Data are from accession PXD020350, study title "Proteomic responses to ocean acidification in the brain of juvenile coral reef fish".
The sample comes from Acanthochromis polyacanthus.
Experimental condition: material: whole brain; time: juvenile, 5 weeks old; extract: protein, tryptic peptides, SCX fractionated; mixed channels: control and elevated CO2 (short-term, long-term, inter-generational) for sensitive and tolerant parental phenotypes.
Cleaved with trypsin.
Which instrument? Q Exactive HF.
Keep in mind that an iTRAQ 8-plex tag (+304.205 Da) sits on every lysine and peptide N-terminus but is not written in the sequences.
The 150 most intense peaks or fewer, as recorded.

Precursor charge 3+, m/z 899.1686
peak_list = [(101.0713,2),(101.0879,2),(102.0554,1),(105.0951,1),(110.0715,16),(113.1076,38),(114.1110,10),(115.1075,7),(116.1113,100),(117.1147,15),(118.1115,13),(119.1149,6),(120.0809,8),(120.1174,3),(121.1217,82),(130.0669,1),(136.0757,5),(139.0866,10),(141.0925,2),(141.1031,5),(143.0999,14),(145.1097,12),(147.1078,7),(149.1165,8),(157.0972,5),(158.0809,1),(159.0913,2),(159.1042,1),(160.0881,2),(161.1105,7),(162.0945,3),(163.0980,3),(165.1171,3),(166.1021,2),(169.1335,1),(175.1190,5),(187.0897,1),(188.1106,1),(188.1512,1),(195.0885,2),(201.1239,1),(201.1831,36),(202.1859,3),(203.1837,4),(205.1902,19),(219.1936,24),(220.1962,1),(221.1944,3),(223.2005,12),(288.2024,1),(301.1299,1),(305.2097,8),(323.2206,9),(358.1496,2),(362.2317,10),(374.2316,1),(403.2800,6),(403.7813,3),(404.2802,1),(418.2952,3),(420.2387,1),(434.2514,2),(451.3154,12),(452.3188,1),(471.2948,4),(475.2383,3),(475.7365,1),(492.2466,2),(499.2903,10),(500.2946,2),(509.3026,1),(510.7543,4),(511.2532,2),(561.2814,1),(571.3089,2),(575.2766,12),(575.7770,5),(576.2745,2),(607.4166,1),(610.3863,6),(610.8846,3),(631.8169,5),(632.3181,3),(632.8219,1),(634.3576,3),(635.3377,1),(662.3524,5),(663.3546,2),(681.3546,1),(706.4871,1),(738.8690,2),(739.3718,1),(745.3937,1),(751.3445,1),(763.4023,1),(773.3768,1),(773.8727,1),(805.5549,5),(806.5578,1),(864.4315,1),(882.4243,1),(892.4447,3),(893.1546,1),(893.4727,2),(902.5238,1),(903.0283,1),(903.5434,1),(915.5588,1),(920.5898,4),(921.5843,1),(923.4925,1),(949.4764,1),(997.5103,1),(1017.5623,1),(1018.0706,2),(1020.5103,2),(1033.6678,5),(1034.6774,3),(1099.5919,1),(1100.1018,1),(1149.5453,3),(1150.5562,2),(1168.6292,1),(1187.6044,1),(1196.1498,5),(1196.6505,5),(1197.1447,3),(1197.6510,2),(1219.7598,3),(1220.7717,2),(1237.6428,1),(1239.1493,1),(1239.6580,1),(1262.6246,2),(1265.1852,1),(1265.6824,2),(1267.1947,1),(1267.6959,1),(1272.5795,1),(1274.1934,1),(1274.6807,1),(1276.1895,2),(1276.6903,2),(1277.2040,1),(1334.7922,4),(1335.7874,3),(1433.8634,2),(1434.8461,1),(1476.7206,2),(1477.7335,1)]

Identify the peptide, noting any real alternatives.
GHYTEGAELVDSVLDVVRK (0.99)

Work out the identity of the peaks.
{"451.3154": "y1 +K", "607.4166": "y2 +R", "706.4871": "y3 +V", "805.5549": "y4 +V", "403.2800": "y4(2+)", "920.5898": "y5 +D", "1033.6678": "y6 +L", "1219.7598": "y8 +SV", "610.3863": "y8(2+)", "1334.7922": "y9 +D", "1433.8634": "y10 +V", "902.5238": "y14(2+)", "1017.5623": "y16(2+) +TE", "362.2317": "b1 +G", "499.2903": "b2 +H", "662.3524": "b3 +Y", "763.4023": "b4 +T", "892.4447": "b5 +E", "949.4764": "b6 +G", "475.2383": "b6(2+)", "1020.5103": "b7 +A", "510.7543": "b7(2+)", "1149.5453": "b8 +E", "575.2766": "b8(2+)", "1262.6246": "b9 +L", "631.8169": "b9(2+)", "681.3546": "b10(2+) +V", "1476.7206": "b11 +D", "738.8690": "b11(2+)", "903.5434": "y5-NH3", "745.3937": "b4-H2O", "773.3768": "b12-H2O(2+)", "471.2948": "a2", "634.3576": "a3", "893.1546": "precursor-H2O(3+)", "102.0554": "immonium E", "110.0715": "immonium H", "136.0757": "immonium Y", "305.2097": "intact tag", "113.1076": "reporter ion", "114.1110": "reporter ion", "115.1075": "reporter ion", "116.1113": "reporter ion", "117.1147": "reporter ion", "118.1115": "reporter ion", "119.1149": "reporter ion", "120.1174": "reporter ion", "121.1217": "reporter ion", "403.7813": "y4(2+) 13C", "404.2802": "y4(2+) 13C2", "452.3188": "y1 13C", "475.7365": "b6(2+) 13C", "500.2946": "b2 13C", "511.2532": "b7(2+) 13C", "575.7770": "b8(2+) 13C", "576.2745": "b8(2+) 13C2", "610.8846": "y8(2+) 13C", "632.3181": "b9(2+) 13C", "632.8219": "b9(2+) 13C2", "663.3546": "b3 13C", "739.3718": "b11(2+) 13C", "773.8727": "b12-H2O(2+) 13C", "806.5578": "y4 13C", "903.0283": "y14(2+) 13C", "1018.0706": "y16(2+) 13C", "1034.6774": "y6 13C", "1150.5562": "b8 13C", "1220.7717": "y8 13C", "1335.7874": "y9 13C", "1477.7335": "b11 13C"}

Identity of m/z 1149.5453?
mz=1149.5453; ion=b8; description=the first 8 residues (GHYTEGAE), charge 1+

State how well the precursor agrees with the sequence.
Calculated m/z 899.1673 implies an error of +1.4 ppm.

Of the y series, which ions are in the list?
y1, y2, y3, y4, y5, y6, y8, y9, y10, y14 and y16.

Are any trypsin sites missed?
The number of missed sites is 1: after R18.